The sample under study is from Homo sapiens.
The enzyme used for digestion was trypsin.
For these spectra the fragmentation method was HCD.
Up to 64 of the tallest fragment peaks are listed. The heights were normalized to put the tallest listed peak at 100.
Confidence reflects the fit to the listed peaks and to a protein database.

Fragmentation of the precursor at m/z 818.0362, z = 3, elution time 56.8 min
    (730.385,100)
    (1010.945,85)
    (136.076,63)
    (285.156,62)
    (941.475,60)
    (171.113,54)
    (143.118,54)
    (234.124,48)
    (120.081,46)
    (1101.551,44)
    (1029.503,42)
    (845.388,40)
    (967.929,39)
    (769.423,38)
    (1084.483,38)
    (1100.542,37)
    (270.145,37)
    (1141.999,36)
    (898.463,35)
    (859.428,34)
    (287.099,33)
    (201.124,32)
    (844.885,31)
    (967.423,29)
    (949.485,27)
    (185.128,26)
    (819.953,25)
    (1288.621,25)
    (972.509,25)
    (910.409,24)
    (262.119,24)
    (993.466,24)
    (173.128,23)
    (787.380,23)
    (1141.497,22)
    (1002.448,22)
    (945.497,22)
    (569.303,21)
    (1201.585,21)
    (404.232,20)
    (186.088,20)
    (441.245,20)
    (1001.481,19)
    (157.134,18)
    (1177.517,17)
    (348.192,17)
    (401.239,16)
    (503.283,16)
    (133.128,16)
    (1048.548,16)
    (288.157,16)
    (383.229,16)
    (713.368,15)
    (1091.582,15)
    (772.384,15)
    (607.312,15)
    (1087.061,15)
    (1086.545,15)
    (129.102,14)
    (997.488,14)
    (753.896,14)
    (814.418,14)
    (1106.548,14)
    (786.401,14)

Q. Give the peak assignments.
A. Imm-F 120.081 | y1-H2O 129.102 | a2 143.118 | b2 171.113 | b3 285.156 | y3 348.192 | y6-NH3 713.368 | y6 730.385 | y13²⁺ 787.380 | y14²⁺ 844.885 | y14²⁺ M+1 845.388 | y7 859.428 | y15²⁺ 910.409 | y16²⁺ 967.423 | y16²⁺ M+1 967.929 | y8 972.509 | y17²⁺ 1010.945 | y18²⁺ 1084.483 | y9 1101.551 | y19²⁺ 1141.497 | y19²⁺ M+1 1141.999

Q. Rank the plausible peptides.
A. VANFSNMDEDDIELEPERNSK
Reliability: 99%